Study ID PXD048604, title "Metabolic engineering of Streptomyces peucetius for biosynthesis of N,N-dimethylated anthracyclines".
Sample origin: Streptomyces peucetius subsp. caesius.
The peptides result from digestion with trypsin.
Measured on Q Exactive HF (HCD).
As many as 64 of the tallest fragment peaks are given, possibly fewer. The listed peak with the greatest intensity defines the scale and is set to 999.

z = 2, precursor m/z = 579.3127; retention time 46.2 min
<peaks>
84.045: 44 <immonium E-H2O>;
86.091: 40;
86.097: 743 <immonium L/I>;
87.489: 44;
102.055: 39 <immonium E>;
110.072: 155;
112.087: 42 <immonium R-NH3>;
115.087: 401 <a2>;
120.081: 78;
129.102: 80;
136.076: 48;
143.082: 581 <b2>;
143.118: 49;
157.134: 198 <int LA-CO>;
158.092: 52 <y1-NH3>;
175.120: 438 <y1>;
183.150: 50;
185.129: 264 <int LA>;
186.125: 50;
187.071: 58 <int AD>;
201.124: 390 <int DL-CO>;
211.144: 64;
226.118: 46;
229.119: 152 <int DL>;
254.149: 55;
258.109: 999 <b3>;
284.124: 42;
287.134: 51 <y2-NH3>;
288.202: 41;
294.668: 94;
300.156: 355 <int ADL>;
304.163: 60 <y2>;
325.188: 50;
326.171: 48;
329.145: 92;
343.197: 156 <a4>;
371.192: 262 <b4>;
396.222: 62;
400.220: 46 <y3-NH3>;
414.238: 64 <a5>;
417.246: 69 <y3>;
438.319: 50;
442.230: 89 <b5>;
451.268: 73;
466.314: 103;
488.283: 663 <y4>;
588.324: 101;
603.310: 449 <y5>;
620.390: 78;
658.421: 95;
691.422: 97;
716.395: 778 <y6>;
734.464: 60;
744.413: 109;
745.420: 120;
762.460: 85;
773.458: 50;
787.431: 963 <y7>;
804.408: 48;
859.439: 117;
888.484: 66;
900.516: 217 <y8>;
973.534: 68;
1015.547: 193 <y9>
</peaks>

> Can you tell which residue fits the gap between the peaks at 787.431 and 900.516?
That is a gap of 113.085, so it matches leucine or isoleucine (L/I) (residue mass 113.084).

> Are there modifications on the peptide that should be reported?
No, nothing to report.

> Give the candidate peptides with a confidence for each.
AADLALDALER (99%)
Apparently also in the isolation window: RLPVPGAALDGVHYLR (3+, m/z 578.67): 288.20 [y2] | 451.27 [y3] | 466.31 [b4] | 588.32 [y4] | 620.39 [b6] | 691.42 [b7] | 744.41 [y6] | 762.46 [b8] | 859.44 [y7]